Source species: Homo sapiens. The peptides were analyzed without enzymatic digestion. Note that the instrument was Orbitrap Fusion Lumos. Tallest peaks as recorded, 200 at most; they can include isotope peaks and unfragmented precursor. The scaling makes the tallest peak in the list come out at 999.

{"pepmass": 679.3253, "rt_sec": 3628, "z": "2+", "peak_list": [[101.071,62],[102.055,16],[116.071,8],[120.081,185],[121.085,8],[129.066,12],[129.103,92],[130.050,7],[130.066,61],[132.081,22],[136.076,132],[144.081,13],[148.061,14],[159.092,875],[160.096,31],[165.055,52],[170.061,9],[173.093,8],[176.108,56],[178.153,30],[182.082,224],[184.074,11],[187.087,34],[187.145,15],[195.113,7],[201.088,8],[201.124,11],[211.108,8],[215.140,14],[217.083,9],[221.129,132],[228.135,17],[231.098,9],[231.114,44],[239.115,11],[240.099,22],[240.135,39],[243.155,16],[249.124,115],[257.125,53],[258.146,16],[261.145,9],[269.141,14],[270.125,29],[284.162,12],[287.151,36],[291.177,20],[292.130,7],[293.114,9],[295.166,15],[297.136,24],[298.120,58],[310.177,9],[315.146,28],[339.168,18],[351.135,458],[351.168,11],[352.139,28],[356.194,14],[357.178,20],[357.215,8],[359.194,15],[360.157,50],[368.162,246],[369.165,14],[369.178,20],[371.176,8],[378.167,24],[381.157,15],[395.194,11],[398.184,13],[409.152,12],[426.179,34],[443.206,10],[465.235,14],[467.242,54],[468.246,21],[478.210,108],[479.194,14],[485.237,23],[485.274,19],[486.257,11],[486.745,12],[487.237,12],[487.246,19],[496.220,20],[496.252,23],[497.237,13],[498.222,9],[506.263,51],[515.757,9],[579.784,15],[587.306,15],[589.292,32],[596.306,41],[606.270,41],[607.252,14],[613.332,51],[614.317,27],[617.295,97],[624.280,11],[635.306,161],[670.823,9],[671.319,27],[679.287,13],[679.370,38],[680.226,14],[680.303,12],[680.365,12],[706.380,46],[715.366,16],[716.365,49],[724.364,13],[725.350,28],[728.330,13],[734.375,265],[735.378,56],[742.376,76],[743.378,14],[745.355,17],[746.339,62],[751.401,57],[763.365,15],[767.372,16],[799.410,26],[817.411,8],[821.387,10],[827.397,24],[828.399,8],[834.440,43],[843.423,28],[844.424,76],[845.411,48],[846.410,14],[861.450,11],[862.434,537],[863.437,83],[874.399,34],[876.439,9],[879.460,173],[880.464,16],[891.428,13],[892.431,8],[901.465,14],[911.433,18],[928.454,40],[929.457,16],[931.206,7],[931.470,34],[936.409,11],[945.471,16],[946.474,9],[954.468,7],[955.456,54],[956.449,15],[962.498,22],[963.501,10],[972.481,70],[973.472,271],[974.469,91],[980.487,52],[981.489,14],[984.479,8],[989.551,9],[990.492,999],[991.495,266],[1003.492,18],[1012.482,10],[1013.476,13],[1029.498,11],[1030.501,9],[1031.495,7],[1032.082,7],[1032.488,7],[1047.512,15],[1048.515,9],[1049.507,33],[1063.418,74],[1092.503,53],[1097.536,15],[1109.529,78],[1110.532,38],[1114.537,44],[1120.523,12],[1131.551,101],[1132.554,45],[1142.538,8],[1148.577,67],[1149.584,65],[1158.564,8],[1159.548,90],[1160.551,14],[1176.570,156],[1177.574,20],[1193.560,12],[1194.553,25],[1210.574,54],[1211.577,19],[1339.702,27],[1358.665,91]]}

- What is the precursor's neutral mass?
  1356.636 Da, i.e. (m/z − 1.00728) × 2.

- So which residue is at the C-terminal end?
  Y = tyrosine.

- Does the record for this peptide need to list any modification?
  None to report.

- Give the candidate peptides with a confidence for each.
  FTEKEVQQWY
Chance of being right: 0.99

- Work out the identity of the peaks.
  182.082 -> y1, 368.162 -> y2, 496.220 -> y3, 624.280 -> y4, 980.487 -> y7, 1109.529 -> y8, 1210.574 -> y9, 249.124 -> b2, 378.167 -> b3, 506.263 -> b4, 635.306 -> b5, 734.375 -> b6, 862.434 -> b7, 990.492 -> b8, 1176.570 -> b9, 478.210 -> y3-H2O, 479.194 -> y3-NH3, 606.270 -> y4-H2O, 607.252 -> y4-NH3, 1092.503 -> y8-NH3, 1193.560 -> y9-NH3, 231.114 -> b2-H2O, 360.157 -> b3-H2O, 617.295 -> b5-H2O, 716.365 -> b6-H2O, 844.424 -> b7-H2O, 845.411 -> b7-NH3, 972.481 -> b8-H2O, 973.472 -> b8-NH3, 486.745 -> b8-H2O 2+, 487.237 -> b8-NH3 2+, 1158.564 -> b9-H2O, 1159.548 -> b9-NH3, 579.784 -> b9-H2O 2+, 221.129 -> a2, 706.380 -> a6, 834.440 -> a7, 962.498 -> a8, 1148.577 -> a9, 228.135 -> internal VQ, 231.098 -> internal TE, 240.135 -> internal EK-H2O, 257.125 -> internal QQ, 258.146 -> internal EK, 287.151 -> internal QW-CO, 315.146 -> internal QW, 339.168 -> internal EVQ-H2O, 356.194 -> internal VQQ, 357.178 -> internal EVQ, 357.215 -> internal KEV, 359.194 -> internal TEK, 443.206 -> internal QQW, 485.237 -> internal EVQQ, 485.274 -> internal KEVQ, 486.257 -> internal EKEV, 101.071 -> Imm-Q, 102.055 -> Imm-E, 120.081 -> Imm-F, 136.076 -> Imm-Y, 159.092 -> Imm-W, 121.085 -> Imm-F isotope, 160.096 -> Imm-W isotope, 369.165 -> y2 isotope, 735.378 -> b6 isotope, 846.410 -> b7-NH3 isotope, 863.437 -> b7 isotope, 963.501 -> a8 isotope, 974.469 -> b8-NH3 isotope, 981.489 -> y7 isotope, 991.495 -> b8 isotope, 1110.532 -> y8 isotope, 1149.584 -> a9 isotope, 1160.551 -> b9-NH3 isotope, 1177.574 -> b9 isotope, 1211.577 -> y9 isotope